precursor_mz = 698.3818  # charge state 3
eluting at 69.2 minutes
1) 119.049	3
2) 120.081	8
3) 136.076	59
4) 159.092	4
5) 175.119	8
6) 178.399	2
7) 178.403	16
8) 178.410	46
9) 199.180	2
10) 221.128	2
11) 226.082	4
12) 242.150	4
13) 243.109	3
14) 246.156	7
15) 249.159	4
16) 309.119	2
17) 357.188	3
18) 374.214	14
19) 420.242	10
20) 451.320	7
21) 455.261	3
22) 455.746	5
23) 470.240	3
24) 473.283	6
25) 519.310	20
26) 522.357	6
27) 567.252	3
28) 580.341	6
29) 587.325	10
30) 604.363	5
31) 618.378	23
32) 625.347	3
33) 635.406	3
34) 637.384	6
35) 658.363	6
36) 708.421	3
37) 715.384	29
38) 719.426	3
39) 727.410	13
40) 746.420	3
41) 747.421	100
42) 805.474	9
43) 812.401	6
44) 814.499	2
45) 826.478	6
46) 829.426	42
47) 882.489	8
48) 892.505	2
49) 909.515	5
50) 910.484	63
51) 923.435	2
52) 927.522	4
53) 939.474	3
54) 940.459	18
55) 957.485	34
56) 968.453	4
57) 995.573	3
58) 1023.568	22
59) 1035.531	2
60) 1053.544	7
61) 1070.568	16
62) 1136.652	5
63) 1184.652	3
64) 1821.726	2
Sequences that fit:
1. [TMTpro]-DVVEYLLQNGANVQAR (99%)
Mods: a TMTpro tag on the N-terminus | Molecular formula: C85[13C]7H150N24[15N]2O29 | Calculated mass: 2092.1238 Da | Mass error: -0.1 ppm | Cleavages seen: 15 of 15 | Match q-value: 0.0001 | Protein match: Poly [ADP-ribose] polymerase tankyrase-2 (TNKS2, Q9H2K2) | Residues: 72-87 | Neutral mass: 2092.124 Da | Residues whose order the peaks leave open: none
Fragment ions:
imm(Y) 136.076
y1 175.119
int LQ 242.150
int QN 243.109
y2 246.156
y3-17 357.188
y3 374.214
b1 420.242
y4 473.283
b2 519.310
y5 587.325
b3 618.378
y6 658.363
y7 715.384
a4 719.426
b4 747.421
y8-17 812.401
y8 829.426
a5 882.489
b5 910.484
y9-17 940.459
y9 957.485
a6 995.573
b6 1023.568
y10-17 1053.544
y10 1070.568
b7 1136.652

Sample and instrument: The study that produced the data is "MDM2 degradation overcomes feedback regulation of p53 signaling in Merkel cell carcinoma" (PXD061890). The sample under study is from Homo sapiens. Digested with trypsin. Which instrument and fragmentation? Orbitrap Fusion Lumos and HCD.